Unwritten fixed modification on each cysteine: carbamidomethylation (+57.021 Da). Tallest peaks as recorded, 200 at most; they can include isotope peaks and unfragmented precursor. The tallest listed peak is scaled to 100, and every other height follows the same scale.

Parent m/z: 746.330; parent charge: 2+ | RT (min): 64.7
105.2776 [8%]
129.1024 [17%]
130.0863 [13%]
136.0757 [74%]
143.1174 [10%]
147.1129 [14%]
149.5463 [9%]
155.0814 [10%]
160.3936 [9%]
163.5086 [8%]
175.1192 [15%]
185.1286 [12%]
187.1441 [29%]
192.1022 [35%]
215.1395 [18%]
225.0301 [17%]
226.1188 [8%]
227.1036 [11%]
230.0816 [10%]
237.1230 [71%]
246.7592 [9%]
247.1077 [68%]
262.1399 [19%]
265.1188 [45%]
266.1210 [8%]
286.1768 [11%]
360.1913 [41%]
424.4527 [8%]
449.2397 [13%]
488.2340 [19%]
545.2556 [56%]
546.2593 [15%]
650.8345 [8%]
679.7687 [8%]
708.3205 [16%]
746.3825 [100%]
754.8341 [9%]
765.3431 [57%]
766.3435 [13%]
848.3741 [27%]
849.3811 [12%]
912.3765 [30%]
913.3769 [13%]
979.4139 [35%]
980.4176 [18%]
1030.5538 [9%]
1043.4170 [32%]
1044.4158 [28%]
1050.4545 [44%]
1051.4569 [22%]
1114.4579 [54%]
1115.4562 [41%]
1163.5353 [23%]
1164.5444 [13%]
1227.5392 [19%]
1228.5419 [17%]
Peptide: YTIAMM(+15.99)GYGPEDK [98%]
Formula: C65H98N14O22S2
Share of listed intensity explained: 79%
What each peak is: 129.1024 (y1-H2O) | 130.0863 (y1-NH3) | 136.0757 (imm Y) | 147.1129 (y1) | 155.0814 (internal-GP) | 185.1286 (internal-IA) | 187.1441 (internal-TI-CO) | 215.1395 (internal-TI) | 227.1036 (internal-PE) | 237.1230 (a2) | 247.1077 (b2-H2O) | 262.1399 (y2) | 265.1188 (b2) | 266.1210 (b2 iso1) | 286.1768 (internal-TIA) | 360.1913 (b3-H2O) | 449.2397 (b4) | 488.2340 (y4) | 545.2556 (y5) | 546.2593 (y5 iso1) | 708.3205 (y6) | 765.3431 (y7) | 766.3435 (y7 iso1) | 848.3741 (y8-CH4SO) | 849.3811 (y8-CH4SO iso1) | 912.3765 (y8) | 913.3769 (y8 iso1) | 979.4139 (y9-CH4SO) | 980.4176 (y9-CH4SO iso1) | 1043.4170 (y9) | 1044.4158 (y9 iso1) | 1050.4545 (y10-CH4SO) | 1051.4569 (y10-CH4SO iso1) | 1114.4579 (y10) | 1115.4562 (y10 iso1) | 1163.5353 (y11-CH4SO) | 1164.5444 (y11-CH4SO iso1) | 1227.5392 (y11) | 1228.5419 (y11 iso1)

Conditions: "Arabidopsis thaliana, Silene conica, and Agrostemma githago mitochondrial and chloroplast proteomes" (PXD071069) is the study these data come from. Experimental condition: organism: Arabidopsis thaliana; strain: Col-0; material: purified chloroplasts from rosette leaves; time: about 9 weeks after sowing; medium: potting mix, short day (10 h light); extract: PreOmics iST lysis, S-trap tryptic digest. Proteins were digested with trypsin. Instrument used: Q Exactive HF. Fragmentation used: HCD.